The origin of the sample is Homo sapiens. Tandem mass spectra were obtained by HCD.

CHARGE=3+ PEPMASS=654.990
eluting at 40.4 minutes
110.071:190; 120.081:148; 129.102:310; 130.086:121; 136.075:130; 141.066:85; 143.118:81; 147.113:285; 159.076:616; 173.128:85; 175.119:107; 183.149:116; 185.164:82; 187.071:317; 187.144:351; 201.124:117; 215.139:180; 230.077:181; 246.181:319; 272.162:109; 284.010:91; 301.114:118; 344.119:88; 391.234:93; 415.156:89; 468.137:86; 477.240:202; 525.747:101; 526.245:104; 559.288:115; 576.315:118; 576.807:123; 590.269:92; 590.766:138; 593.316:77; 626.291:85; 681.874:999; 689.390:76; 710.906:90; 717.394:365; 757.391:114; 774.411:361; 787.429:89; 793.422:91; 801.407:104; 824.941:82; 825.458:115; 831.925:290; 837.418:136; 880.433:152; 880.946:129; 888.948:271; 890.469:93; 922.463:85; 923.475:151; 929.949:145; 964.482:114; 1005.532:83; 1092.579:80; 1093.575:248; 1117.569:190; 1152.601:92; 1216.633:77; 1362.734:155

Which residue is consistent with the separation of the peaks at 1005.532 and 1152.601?
Delta = 147.069; match: phenylalanine (F) (residue mass 147.068).

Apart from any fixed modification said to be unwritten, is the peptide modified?
No, nothing to report.

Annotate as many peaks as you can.
- 120.081: imm(F)
- 129.102: y1-H2O
- 130.086: y1-NH3
- 136.075: imm(Y)
- 147.113: y1
- 159.076: a2
- 187.071: b2
- 230.077: int. ND
- 246.181: y2
- 301.114: b3
- 344.119: int. NDN
- 415.156: int. ANDN
- 576.807: y9^2
- 681.874: y11^2
- 717.394: y12^2
- 774.411: y13^2
- 831.925: y14^2
- 880.433: y15-NH3^2
- 888.948: y15^2
- 1005.532: y8
- 1152.601: y9
- 1362.734: y11

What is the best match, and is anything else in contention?
DANDNAPIFDRPVYEVK (prob. 0.99)